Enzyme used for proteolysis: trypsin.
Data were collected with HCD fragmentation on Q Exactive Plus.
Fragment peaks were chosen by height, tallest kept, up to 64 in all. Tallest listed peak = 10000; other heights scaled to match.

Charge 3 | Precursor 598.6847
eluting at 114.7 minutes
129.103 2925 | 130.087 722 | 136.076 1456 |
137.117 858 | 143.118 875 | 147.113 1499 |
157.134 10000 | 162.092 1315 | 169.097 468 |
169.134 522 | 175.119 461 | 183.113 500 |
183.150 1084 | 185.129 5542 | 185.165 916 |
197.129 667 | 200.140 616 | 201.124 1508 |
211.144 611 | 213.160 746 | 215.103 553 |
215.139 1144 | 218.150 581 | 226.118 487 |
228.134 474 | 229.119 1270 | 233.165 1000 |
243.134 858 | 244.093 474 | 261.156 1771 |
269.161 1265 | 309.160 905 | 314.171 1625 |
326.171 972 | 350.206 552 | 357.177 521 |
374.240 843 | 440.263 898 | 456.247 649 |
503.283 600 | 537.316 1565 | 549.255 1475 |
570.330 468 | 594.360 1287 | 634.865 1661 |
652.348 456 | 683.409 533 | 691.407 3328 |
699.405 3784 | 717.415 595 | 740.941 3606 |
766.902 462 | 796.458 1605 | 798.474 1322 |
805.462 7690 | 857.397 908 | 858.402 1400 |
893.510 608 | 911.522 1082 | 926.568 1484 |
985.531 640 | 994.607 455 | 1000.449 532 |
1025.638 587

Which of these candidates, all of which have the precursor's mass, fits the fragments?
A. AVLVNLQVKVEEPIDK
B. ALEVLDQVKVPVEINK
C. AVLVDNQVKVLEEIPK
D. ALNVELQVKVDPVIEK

B

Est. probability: 0.99
Fragment matches:
129.103 y1-H2O
130.087 y1-NH3
147.113 y1
157.134 a2
169.134 VP-CO internal
185.129 b2
185.165 VL-CO internal
197.129 VP internal
200.140 QV-CO internal
201.124 EV-CO internal
213.160 VL internal
215.139 LE-CO internal
228.134 QV internal
229.119 EV internal
243.134 LE internal
244.093 DQ internal
261.156 y2
314.171 b3
326.171 PVE internal
350.206 y6++
357.177 LDQ internal
374.240 y3
456.247 VLDQ internal
503.283 y4
634.865 y11++
691.407 y12++
699.405 y6
740.941 y13++
796.458 y14-H2O++
798.474 y7
805.462 y14++
926.568 y8
1025.638 y9